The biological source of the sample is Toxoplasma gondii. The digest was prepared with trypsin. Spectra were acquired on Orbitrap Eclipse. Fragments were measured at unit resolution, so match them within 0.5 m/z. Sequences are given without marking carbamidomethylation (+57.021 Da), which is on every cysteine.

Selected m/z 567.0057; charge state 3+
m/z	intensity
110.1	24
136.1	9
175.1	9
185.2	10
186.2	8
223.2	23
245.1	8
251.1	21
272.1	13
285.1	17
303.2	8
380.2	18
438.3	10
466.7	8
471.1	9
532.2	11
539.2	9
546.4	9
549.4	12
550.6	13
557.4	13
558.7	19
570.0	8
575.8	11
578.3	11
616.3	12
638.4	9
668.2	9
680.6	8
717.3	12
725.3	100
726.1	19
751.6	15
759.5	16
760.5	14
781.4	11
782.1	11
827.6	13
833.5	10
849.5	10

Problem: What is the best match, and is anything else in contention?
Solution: HLPRPLLLPESALSR [very high]

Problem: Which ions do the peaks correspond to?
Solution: {"y1 +R": 175.1, "y7": 759.5, "y7++": 380.2, "y13++": 725.3, "y14++ +L": 781.4, "b2 +HL": 251.1, "b7": 827.6, "b8++ +L": 471.1, "y2-NH3": 245.1, "a2": 223.2, "immonium H": 110.1}

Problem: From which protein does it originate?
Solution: Myb family DNA-binding domain-containing protein (TGME49_275480, S8GDA5), residues 567 to 581.